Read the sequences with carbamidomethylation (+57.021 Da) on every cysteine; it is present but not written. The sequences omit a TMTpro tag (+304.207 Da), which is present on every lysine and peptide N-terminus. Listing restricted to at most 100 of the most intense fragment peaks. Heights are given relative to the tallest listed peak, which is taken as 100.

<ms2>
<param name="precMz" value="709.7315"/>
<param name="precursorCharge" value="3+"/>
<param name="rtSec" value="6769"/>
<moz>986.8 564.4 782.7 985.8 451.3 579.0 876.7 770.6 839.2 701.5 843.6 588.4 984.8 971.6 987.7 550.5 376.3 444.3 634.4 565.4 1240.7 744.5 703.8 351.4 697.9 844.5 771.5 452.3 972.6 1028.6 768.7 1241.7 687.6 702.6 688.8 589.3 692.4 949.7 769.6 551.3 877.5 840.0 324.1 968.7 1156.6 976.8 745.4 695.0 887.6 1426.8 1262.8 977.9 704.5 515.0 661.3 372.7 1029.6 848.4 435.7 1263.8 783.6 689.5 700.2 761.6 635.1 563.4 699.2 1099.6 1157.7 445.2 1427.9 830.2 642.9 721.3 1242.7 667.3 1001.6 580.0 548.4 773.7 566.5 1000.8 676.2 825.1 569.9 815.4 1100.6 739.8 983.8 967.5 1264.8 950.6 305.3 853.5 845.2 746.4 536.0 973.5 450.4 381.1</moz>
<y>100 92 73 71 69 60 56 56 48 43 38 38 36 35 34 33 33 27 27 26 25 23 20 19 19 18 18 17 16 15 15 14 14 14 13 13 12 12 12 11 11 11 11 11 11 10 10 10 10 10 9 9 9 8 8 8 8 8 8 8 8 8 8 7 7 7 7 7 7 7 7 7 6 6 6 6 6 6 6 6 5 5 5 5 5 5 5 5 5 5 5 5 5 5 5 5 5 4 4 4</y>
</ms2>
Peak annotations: y1 +K = 451.3; y2 +L = 564.4; y3 +H = 701.5; y3^2 = 351.4; y4 +W = 887.6; y4^2 = 444.3; y6 +PD = 1099.6; y6^2 = 550.5; y7 +G = 1156.6; y7^2 = 579.0; y8^2 +Q = 642.9; y9^2 +V = 692.4; y11^2 +VG = 770.6; y13^2 +PD = 876.7; b1 +A = 376.3; b3 +PD = 588.4; b4 +V = 687.6; b5 +G = 744.5; b6 +V = 843.6; b7 +Q = 971.6; b8 +G = 1028.6; b8^2 = 515.0; b9^2 +P = 563.4; b10 +D = 1240.7; b11 +W = 1426.8; b12^2 +H = 782.7; b13^2 +L = 839.2; y7-18^2 = 569.9; precursor-18^3 = 703.8; y1 13C = 452.3; y2 13C = 565.4; b3 13C = 589.3; y3 13C = 702.6; b5 13C = 745.4; b6 13C = 844.5; b7 13C = 972.6; b8 13C = 1029.6; y6 13C = 1100.6; y7 13C = 1157.7; b10 13C = 1241.7; b11 13C = 1427.9
Top candidate: APDVGVQGPDWHLK
Match confidence: near certain
Modifications: only the fixed ones
Theoretical neutral mass: 2126.1770 Da
Precursor mass error: -2.0 ppm
Protein match: Neuroblast differentiation-associated protein AHNAK (AHNAK, Q09666)
Species: Homo sapiens
Precursor neutral mass: 2126.173 Da
Order taken from the database: P2-D3

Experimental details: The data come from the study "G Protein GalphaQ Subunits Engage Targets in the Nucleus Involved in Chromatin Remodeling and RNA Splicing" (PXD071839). Derived from Homo sapiens. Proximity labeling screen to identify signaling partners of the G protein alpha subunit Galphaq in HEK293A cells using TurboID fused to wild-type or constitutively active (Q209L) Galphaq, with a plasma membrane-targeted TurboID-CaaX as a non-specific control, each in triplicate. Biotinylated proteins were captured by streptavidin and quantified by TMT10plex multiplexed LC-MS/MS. Sample conditions: strain: HEK293A; material: cells; extract: streptavidin pulldown of biotinylated proteins; multiplexed conditions: Galphaq(Q209L)-TurboID, Galphaq(wild type)-TurboID, TurboID-CaaX control. Digestion was done with trypsin. Recorded with CID fragmentation (instrument: Orbitrap Fusion). Fragment m/z values are accurate only to about 0.5.